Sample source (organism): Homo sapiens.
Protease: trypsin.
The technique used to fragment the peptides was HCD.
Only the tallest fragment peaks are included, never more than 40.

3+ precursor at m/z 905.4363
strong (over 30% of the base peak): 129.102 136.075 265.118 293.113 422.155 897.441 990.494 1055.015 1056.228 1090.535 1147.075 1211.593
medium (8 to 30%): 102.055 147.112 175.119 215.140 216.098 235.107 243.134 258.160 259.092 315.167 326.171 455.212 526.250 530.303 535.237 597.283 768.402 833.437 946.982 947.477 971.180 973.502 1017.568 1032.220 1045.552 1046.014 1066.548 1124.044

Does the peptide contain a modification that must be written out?
No modifications to list.

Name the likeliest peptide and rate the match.
YEELAESVEEYVLDMLRDQLNR
Estimated probability: 99%

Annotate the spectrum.
102.06 [imm(E)], 136.08 [imm(Y)], 175.12 [y1], 215.14 [int EL-CO], 243.13 [int EL], 259.09 [int EE], 265.12 [a2], 293.11 [b2], 422.16 [b3], 530.30 [y4], 535.24 [b4], 768.40 [y12++], 897.44 [y14++], 946.98 [y15++], 947.48 [y15++ isotope], 990.49 [y16++], 1045.55 [y8], 1046.01 [y17-H2O++], 1055.02 [y17++], 1090.54 [y18++], 1147.08 [y19++], 1211.59 [y20++]

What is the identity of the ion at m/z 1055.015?
The m/z 1055.015 peak is y17++, meaning the last 17 residues (ESVEEYVLDMLRDQLNR), charge 2+.

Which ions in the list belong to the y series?
y1, y4, y8, y12, y14, y15, y16, y17, y18, y19 and y20.

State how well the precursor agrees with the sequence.
Calculation gives m/z 905.4374, hence an error of -1.3 ppm.